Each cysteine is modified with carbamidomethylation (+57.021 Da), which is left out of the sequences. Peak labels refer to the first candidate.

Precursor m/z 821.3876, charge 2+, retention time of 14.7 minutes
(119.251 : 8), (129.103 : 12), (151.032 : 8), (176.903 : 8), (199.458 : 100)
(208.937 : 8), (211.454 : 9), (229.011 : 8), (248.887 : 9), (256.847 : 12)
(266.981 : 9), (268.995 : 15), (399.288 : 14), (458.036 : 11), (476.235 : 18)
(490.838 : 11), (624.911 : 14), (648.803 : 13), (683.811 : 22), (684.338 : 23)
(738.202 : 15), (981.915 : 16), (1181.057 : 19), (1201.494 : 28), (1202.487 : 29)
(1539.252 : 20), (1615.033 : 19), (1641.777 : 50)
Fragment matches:
mz,ion
476.235,y4
684.338,y6 +AH
1201.494,y11
683.811,b13++
129.103,y1-H2O
Ranked matches:
- KALQACNGDAHEAEK (prob. 90%)
Mods: only the fixed ones; Chemical formula: C66H108N22O25S; Precursor mass error: +1.8 ppm; Intensity explained: 20%; Order taken from the database: K1-Q4, A5-D9, A10-H11, E12-A13, E14-K15

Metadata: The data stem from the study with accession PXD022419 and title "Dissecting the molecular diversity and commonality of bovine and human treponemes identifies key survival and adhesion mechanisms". The proteins had been digested by trypsin. Mass spectrometer used: Q Exactive.